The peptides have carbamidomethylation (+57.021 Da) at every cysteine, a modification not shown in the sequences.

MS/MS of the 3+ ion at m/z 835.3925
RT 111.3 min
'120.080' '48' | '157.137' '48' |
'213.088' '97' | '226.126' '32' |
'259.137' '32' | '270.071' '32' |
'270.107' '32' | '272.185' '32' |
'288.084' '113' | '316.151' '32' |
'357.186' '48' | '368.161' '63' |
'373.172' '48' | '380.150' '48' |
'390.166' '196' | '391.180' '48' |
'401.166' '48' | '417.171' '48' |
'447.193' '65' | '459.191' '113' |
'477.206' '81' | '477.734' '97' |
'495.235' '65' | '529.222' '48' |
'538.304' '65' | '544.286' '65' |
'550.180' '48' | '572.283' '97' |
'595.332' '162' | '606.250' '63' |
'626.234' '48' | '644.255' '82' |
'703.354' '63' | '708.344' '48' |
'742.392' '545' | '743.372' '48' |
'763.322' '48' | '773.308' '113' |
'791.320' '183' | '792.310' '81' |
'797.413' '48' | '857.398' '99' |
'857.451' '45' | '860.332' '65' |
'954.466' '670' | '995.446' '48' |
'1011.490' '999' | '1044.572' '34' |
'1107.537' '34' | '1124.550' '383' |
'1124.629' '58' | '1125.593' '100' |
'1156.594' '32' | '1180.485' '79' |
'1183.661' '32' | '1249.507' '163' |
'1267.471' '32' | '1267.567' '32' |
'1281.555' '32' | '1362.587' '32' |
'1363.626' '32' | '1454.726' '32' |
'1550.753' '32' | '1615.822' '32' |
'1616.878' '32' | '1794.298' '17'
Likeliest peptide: DGDLQDFPYESILGPDFGYVTR - 0.99
Formula: C114H162N26O38 | Calculated monoisotopic mass: 2503.1543 Da | Precursor mass error: +0.5 ppm | Explained intensity: 62% | Bond coverage: 11 of 21 | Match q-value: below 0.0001 | Precursor neutral mass: 2503.156 Da | Residues the ladder does not order: D1-D3, P8-E10, S11-L13, F17-G18, Y19-R22
Peak annotations:
120.08	imm. F
213.09	int(PD)
259.14	y2-17
270.07	b3-18
270.11	int(GPD)
288.08	b3
368.16	int(FGY)
373.17	a4
390.17	int(PYE)
401.17	b4
477.73	y8^2
529.22	b5
538.30	y4
626.23	b6-18
644.26	b6
742.39	y6
763.32	a7
773.31	b7-18
791.32	b7
857.40	y7
954.47	y8
1011.49	y9
1107.54	y10-17
1180.49	b10
1249.51	b11-18
1362.59	b12-18

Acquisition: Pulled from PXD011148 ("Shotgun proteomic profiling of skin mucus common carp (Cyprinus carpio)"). This one is from Cyprinus carpio. Sample conditions: material: skin mucus; treatment: non-exposed control; group: non-exposed control. The peptides result from digestion with trypsin. Note that the instrument was TripleTOF 5600.